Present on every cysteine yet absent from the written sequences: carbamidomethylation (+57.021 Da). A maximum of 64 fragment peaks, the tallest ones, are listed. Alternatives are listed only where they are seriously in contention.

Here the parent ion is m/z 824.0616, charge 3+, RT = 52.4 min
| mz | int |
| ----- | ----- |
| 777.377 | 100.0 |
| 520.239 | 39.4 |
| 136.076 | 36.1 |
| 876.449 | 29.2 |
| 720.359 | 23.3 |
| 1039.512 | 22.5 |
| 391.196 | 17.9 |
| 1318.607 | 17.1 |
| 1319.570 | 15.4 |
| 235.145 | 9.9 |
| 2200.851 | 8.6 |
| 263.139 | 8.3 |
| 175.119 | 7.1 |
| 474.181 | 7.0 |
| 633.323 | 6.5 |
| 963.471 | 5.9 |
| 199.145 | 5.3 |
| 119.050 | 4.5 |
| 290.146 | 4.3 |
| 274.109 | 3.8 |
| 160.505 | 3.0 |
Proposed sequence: VVGSEMIETQEDIYVGSIETDR [99%]
Mods: none
Calculated mass: 2469.1581 Da
Cleavages seen: 10 of 21
Order not fixed by the main ion series: G3-I13
Fragment assignments: y(7) = 777.377, y(4) = 520.239, imm. Y = 136.076, y(8) = 876.449, y(6) = 720.359, y(9) = 1039.512, y(3) = 391.196, internal YV-CO = 235.145, internal YV = 263.139, y(1) = 175.119, y(5) = 633.323, b(2) = 199.145, y(2) = 290.146

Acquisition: Organism of origin: Homo sapiens. Precursors were fragmented using HCD.